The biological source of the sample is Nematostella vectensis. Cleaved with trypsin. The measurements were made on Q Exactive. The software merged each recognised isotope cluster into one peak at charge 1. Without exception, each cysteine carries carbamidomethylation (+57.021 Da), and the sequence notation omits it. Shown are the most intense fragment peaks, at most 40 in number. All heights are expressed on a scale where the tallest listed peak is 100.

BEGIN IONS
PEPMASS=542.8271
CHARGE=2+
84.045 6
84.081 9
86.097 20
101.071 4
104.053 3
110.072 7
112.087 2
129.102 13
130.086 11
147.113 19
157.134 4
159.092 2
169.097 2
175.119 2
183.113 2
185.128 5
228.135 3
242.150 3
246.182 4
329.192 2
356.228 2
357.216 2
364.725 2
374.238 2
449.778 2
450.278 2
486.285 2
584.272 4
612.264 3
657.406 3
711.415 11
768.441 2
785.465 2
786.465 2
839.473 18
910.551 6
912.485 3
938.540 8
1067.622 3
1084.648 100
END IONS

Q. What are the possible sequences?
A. LNLRVDQVK
P(correct): 99%

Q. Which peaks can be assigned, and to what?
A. {"imm. Q-NH3": 84.045, "imm. K-NH3": 84.081, "imm. L/I": 86.097, "imm. Q": 101.071, "imm. R-NH3": 112.087, "y1-H2O": 129.102, "y1-NH3": 130.086, "y1": 147.113, "b2": 228.135, "y2": 246.182, "y3-H2O": 356.228, "y3-NH3": 357.216, "y3": 374.238, "y8(2+)": 486.285, "b6": 711.415, "b7": 839.473, "a8": 910.551, "b8": 938.540, "precursor": 1084.648}

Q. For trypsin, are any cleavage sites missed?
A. Cleavage was missed after R4, for a total of 1.

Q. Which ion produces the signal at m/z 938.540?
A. m/z: 938.540 | Ion: b8 | Description: the first 8 residues (LNLRVDQV), charge 1+

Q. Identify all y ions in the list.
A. y1, y2, y3 and y8.

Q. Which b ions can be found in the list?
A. b2, b6, b7 and b8.